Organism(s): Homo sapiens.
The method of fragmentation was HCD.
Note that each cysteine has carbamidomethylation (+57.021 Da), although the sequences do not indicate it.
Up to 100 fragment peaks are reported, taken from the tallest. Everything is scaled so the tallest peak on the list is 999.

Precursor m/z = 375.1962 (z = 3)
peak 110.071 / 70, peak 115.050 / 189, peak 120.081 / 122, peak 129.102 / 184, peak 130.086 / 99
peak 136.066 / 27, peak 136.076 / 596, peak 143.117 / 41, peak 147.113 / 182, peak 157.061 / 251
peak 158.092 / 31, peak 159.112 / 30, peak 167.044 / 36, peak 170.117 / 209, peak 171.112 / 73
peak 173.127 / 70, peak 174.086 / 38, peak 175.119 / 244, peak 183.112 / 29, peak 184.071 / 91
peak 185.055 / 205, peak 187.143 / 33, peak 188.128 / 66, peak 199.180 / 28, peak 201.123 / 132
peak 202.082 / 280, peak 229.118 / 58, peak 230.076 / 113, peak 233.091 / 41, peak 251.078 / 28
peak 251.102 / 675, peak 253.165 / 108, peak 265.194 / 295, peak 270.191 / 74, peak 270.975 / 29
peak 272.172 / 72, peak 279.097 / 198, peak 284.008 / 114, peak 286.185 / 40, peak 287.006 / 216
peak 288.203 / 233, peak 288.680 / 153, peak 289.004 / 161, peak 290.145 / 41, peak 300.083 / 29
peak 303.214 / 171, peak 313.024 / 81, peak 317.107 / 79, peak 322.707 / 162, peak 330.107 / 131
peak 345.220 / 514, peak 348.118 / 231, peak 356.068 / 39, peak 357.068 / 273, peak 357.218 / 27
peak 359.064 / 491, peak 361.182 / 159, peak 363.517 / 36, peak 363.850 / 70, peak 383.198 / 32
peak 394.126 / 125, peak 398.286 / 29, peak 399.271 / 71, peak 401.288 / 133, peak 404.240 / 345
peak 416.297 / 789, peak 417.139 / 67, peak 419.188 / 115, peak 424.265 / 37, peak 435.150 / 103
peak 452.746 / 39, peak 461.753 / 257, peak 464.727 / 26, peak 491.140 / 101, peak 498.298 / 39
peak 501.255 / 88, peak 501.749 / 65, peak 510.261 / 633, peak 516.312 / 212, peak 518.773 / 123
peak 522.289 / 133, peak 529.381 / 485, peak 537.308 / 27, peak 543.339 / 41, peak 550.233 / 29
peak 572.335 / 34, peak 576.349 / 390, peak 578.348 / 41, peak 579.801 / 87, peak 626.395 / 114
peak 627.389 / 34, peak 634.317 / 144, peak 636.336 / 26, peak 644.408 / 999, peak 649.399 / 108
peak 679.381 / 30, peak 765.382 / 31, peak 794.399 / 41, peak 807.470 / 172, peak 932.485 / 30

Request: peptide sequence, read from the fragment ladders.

The uncharged mass of the precursor at m/z 375.1962 (3+) is 1122.567 Da.

Start at 19.018 (water plus a proton) and follow the y series from the C-terminus:
y1 147.113: +128.095 = K
y2 303.214: +156.101 = R
y3 416.297: +113.083 = L/I
y4 529.381: +113.084 = L/I
y5 644.408: +115.027 = D
y6 807.470: +163.062 = Y
From: last y ion; to: whole peptide (MH+); difference: 316.10 = a gap, not read here

b series, N-terminal residue first, counted from a proton (1.007):
b2 202.082: +201.075 = a gap that may be N + S (this step gives no order)
b3 317.107: +115.025 = D

These steps get as far as (201.075 Da)DYDLLRK, leaving the gaps open. L stands for leucine or isoleucine, which have the same mass.

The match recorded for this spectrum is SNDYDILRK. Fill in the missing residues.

SN weighs 201.075, for the gap of 201.075.
Total: 1122.567 Da calculated, 1122.567 Da from the precursor.

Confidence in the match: almost certain
Peak assignments: {"147.113": "y1", "303.214": "y2", "416.297": "y3", "529.381": "y4", "265.194": "y4++", "644.408": "y5", "322.707": "y5++", "807.470": "y6", "404.240": "y6++", "461.753": "y7++", "518.773": "y8++", "202.082": "b2", "317.107": "b3", "129.102": "y1-H2O", "130.086": "y1-NH3", "286.185": "y2-NH3", "398.286": "y3-H2O", "399.271": "y3-NH3", "626.395": "y5-H2O", "452.746": "y7-H2O++", "510.261": "y8-NH3++", "184.071": "b2-H2O", "185.055": "b2-NH3", "300.083": "b3-NH3", "174.086": "a2", "201.123": "internal DI-CO", "229.118": "internal DI", "230.076": "internal ND", "251.102": "internal DY-CO", "270.191": "internal LR", "279.097": "internal DY", "394.126": "internal DYD", "136.076": "imm. Y"}